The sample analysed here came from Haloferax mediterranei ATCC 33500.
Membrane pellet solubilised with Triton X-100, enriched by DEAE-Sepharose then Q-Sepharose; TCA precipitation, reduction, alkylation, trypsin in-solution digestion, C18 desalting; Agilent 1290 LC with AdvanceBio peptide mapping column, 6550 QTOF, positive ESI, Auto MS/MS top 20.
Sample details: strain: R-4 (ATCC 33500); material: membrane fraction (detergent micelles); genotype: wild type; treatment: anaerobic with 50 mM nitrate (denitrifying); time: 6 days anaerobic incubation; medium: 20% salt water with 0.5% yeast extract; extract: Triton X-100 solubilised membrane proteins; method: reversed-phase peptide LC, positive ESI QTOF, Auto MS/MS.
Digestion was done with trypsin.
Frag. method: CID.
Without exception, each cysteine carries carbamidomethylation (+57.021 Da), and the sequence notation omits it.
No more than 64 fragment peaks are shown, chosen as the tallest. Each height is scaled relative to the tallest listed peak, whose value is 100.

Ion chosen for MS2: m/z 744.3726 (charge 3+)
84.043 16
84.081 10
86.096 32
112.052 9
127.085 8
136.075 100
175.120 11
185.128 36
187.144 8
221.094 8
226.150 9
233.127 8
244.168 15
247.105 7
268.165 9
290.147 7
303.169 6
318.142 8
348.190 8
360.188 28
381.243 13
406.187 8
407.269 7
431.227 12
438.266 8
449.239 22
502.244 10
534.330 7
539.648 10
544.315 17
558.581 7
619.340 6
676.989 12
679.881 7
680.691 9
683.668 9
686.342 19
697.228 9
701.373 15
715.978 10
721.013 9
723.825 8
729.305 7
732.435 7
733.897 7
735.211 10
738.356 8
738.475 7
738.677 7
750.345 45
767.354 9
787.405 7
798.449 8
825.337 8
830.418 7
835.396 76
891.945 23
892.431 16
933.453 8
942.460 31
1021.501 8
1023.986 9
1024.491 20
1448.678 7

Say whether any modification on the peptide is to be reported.
No reportable modification.

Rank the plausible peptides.
ALYTLGLPDEHYATPLGEDR [0.99]

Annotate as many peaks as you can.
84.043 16 immonium E-H2O
84.081 10 n/a
86.096 32 immonium L/I
112.052 9 n/a
127.085 8 n/a
136.075 100 immonium Y
175.120 11 y1
185.128 36 b2
187.144 8 n/a
221.094 8 n/a
226.150 9 n/a
233.127 8 n/a
244.168 15 n/a
247.105 7 n/a
268.165 9 GLP internal
290.147 7 y2
303.169 6 n/a
318.142 8 n/a
348.190 8 b3
360.188 28 n/a
381.243 13 n/a
406.187 8 n/a
407.269 7 n/a
431.227 12 b4-H2O
438.266 8 n/a
449.239 22 b4
502.244 10 y9-H2O++
534.330 7 n/a
539.648 10 n/a
544.315 17 b5-H2O
558.581 7 n/a
619.340 6 b6
676.989 12 n/a
679.881 7 n/a
680.691 9 n/a
683.668 9 n/a
686.342 19 y6
697.228 9 n/a
701.373 15 n/a
715.978 10 n/a
721.013 9 n/a
723.825 8 n/a
729.305 7 n/a
732.435 7 b7
733.897 7 n/a
735.211 10 n/a
738.356 8 precursor-H2O+++
738.475 7 n/a
738.677 7 n/a
750.345 45 y13++
767.354 9 n/a
787.405 7 y7
798.449 8 n/a
825.337 8 n/a
830.418 7 n/a
835.396 76 y15++
891.945 23 y16++
892.431 16 n/a
933.453 8 y17-H2O++
942.460 31 y17++
1021.501 8 y9
1023.986 9 y18++
1024.491 20 y18++ isotope
1448.678 7 n/a

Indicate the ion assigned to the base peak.
m/z 136.075 is assigned as immonium Y, that is, the immonium ion of tyrosine.

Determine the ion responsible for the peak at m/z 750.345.
The m/z 750.345 peak is y13++, meaning the last 13 residues (PDEHYATPLGEDR), charge 2+.

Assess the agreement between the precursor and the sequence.
We calculate m/z 744.3708, so the error is +2.4 ppm.

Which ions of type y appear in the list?
y1, y2, y6, y7, y9, y13, y15, y16, y17 and y18.